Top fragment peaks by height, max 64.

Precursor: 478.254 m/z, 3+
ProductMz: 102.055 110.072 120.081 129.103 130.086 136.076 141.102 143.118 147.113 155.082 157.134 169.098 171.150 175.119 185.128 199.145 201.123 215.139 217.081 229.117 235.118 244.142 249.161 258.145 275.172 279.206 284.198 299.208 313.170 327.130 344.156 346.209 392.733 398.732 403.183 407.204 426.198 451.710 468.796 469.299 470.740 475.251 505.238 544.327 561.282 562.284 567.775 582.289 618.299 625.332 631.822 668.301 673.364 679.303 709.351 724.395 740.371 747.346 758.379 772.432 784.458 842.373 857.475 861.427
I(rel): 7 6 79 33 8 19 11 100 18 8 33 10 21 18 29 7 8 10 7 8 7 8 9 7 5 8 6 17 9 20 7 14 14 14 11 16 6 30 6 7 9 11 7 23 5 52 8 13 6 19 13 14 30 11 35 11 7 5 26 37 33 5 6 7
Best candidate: (+57.02)-IKPGGDVFSEAQK
Chance of being right: 0.65
Competing matches: IK(+57.02)PGGDVFSEAQK 0.15
Peak labels (best match):
102.055 immonium E
120.081 immonium F
129.103 y1-H2O
130.086 y1-NH3
141.102 b2-H2O++
143.118 a1
147.113 y1
155.082 int(PG)
217.081 int(SE)
258.145 y2-NH3
275.172 y2
299.208 b2
313.170 b6++
327.130 int(PGGD)
346.209 y3
426.198 int(PGGDV)
475.251 y4
562.284 y5
567.775 y11++
625.332 b6
631.822 y12++
709.351 y6
724.395 b7

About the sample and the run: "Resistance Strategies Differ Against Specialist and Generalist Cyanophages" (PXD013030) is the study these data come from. Recorded for this sample: organism: Synechococcus; treatment: cyanophage infection. enzyme=trypsin. Instrument: Q Exactive (fragmentation by HCD).